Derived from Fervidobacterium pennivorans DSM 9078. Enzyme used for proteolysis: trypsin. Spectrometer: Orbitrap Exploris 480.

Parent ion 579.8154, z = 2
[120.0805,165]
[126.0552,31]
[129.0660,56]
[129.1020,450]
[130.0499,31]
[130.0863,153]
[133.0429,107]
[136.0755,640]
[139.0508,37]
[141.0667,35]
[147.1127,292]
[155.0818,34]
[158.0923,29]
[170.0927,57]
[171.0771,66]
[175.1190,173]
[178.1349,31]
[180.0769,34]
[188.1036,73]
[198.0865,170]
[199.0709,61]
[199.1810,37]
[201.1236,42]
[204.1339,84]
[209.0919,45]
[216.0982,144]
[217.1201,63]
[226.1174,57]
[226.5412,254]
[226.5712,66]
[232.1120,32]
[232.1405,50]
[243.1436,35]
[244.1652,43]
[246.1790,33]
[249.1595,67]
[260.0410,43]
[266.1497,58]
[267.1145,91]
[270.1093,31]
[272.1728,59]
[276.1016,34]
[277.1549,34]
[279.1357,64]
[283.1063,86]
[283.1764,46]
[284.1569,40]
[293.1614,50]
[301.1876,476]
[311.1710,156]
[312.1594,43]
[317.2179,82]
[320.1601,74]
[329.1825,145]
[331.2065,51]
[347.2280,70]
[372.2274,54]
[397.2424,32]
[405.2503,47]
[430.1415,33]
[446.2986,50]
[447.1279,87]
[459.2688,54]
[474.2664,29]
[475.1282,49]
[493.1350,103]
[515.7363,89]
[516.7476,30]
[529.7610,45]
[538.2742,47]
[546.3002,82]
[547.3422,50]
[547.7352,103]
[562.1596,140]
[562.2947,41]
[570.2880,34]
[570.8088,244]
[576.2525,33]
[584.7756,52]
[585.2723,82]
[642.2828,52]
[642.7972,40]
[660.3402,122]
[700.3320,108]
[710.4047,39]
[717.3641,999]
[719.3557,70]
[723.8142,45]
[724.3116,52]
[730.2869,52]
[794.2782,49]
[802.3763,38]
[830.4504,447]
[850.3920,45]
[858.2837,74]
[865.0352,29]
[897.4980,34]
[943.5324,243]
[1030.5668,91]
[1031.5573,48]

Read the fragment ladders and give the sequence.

The precursor is at m/z 579.8154, its charge is 2+, and its neutral mass is 1157.616 Da.

y series, reading in from the C-terminus, initial value water plus a proton (19.018):
y1 175.1190: +156.1012 = R
y(n) 331.2065: +156.0875 = a gap consistent with R, or G + V
y(n) 459.2688: +128.0623 = Q
y(n) 546.3002: +87.0314 = S
y(n) 660.3402: +114.0400 = N
y(n) 717.3641: +57.0239 = G
y(n) 830.4504: +113.0863 = L/I
y(n) 943.5324: +113.0820 = L/I
y(n) 1030.5668: +87.0344 = S
Last y ion to whole peptide (MH+): 128.06 = Q

Starting from a proton (1.007), the b series reads from the N-terminus:
b2 216.0982: +215.0909 = a gap consistent with N + T, or Q + S
b3 329.1825: +113.0843 = L/I

The steps fix QSLLGNSQ{156.0875}R, where a mass stands for residues that they leave open. Mass does not tell L from I, so L stands for either.

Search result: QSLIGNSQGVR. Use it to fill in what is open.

The gap of 156.0875 is GV, calculated 156.090.
Calculated mass 1157.615 Da; observed 1157.616 Da.

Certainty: 99%
Marked peaks: y1-NH3 (158.0923), y1 (175.1190), a2 (188.1036), b2-H2O (198.0865), b2-NH3 (199.0709), b2 (216.0982), a3 (301.1876), b3-H2O (311.1710), b3-NH3 (312.1594), b3 (329.1825), y3 (331.2065), y4 (459.2688), y5 (546.3002), prec-H2O++ (570.8088), y6 (660.3402), y7-NH3 (700.3320), y7 (717.3641), y8 (830.4504), y9 (943.5324), y10 (1030.5668)